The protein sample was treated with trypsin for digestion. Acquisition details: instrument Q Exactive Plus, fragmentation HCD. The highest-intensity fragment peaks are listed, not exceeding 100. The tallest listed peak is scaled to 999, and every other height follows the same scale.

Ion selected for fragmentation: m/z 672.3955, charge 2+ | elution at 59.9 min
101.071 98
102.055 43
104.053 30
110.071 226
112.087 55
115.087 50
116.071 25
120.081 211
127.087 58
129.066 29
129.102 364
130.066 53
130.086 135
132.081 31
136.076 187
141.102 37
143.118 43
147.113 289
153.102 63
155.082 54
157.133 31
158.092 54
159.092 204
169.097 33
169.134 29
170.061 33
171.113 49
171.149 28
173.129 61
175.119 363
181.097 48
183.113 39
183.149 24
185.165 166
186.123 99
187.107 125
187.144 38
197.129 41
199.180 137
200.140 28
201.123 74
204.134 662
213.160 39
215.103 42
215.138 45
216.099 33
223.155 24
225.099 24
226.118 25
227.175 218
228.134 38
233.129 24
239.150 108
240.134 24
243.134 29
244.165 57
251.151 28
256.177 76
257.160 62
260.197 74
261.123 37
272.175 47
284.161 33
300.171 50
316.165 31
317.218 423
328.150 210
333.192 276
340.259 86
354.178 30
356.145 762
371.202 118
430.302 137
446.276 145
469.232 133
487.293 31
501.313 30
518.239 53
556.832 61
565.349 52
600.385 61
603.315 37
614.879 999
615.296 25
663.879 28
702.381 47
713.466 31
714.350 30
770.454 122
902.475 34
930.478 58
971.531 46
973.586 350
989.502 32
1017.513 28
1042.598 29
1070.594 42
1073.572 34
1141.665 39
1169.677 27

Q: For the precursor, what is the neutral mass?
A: By the relation M = (m/z − 1.00728) × 2, M is 1342.776 Da.

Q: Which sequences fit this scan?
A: DVRPYIVGAVVR
Posterior probability: 0.99

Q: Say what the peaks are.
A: y11++ = 614.879; y1 = 175.119; y9 = 973.586; imm. Y = 136.076; a2 = 187.107; b3 = 371.202; y2-H2O = 256.177; y2-NH3 = 257.160; y6 = 600.385; y10-NH3++ = 556.832; imm. R-NH3 = 112.087; y1-NH3 = 158.092; y10++ = 565.349; b9 = 971.531; b10 = 1070.594; b2 = 215.103; a11 = 1141.665; int. VGA = 228.134; y7 = 713.466; y9++ = 487.293; b3-NH3 = 354.178; y5 = 501.313; a10 = 1042.598; precursor-NH3++ = 663.879; b11 = 1169.677

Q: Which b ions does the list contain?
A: b2, b3, b9, b10 and b11.

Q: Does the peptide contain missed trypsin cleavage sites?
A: It has none.